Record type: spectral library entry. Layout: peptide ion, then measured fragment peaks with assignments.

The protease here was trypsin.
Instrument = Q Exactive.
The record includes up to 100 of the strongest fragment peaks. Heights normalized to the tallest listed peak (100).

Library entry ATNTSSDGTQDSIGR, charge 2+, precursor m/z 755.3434
> (100.076 | 23)
> (101.072 | 4) imm(Q)
> (110.060 | 12)
> (111.056 | 2)
> (112.087 | 6) imm(R-NH3)
> (116.071 | 5)
> (127.087 | 8)
> (129.066 | 12)
> (143.082 | 15)
> (145.097 | 36) a2
> (153.066 | 8)
> (154.050 | 4)
> (155.082 | 33) b2-H2O
> (157.061 | 4)
> (158.092 | 11) y1-NH3
> (161.092 | 2) int(TS-CO)
> (170.093 | 10)
> (171.077 | 35) int(TS-H2O)
> (172.072 | 2)
> (172.108 | 7)
> (173.092 | 36) b2
> (175.119 | 26) y1
> (181.061 | 7)
> (188.103 | 28) int(TN-CO)
> (189.087 | 4) int(TS)
> (197.092 | 5)
> (198.088 | 33) int(TN-H2O)
> (199.071 | 10)
> (215.114 | 10) y2-NH3
> (216.098 | 65) int(TN)
> (226.083 | 14)
> (232.141 | 51) y2
> (240.098 | 5)
> (242.113 | 2)
> (244.093 | 2) int(QD)
> (250.082 | 4)
> (258.109 | 6)
> (267.109 | 6)
> (268.093 | 5)
> (269.125 | 20) b3-H2O
> (282.109 | 4)
> (285.119 | 9)
> (287.135 | 10) b3
> (299.135 | 12) int(TNT-H2O)
> (301.115 | 4)
> (317.145 | 9) int(TNT)
> (325.114 | 4)
> (327.130 | 2)
> (343.125 | 4)
> (343.161 | 10)
> (345.225 | 13) y3
> (351.130 | 5)
> (355.125 | 4)
> (369.141 | 2)
> (370.173 | 7) b4-H2O
> (388.184 | 10) b4
> (412.183 | 5)
> (414.246 | 5) y4-H2O
> (432.257 | 84) y4
> (439.194 | 6)
> (443.303 | 3)
> (457.205 | 7) b5-H2O
> (498.339 | 4)
> (547.284 | 29) y5
> (658.316 | 8) y6-NH3
> (675.342 | 19) y6
> (776.391 | 19) y7
> (815.400 | 6) y8-H2O
> (816.392 | 5) y8-NH3
> (833.412 | 100) y8
> (930.423 | 6) y9-H2O
> (948.439 | 44) y9
> (1017.460 | 10) y10-H2O
> (1035.471 | 79) y10
> (1086.480 | 7)
> (1104.491 | 9) y11-H2O
> (1122.503 | 80) y11
> (1205.535 | 5) y12-H2O
> (1223.551 | 27) y12
> (1319.576 | 5) y13-H2O
> (1320.570 | 5) y13-NH3
> (1337.593 | 9) y13
Conf.: 99%

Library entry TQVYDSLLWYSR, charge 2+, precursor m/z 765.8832
> (119.082 | 70)
> (136.076 | 9) imm(Y)
> (159.092 | 19) imm(W)
> (175.119 | 20) y1
> (195.077 | 32)
> (230.114 | 100) b2
> (724.379 | 15) y5
> (924.490 | 22) y7
> (1039.516 | 16) y8
> (1202.583 | 30) y9
> (1301.645 | 15) y10
> (1302.650 | 19) y10 iso1
Conf.: 99%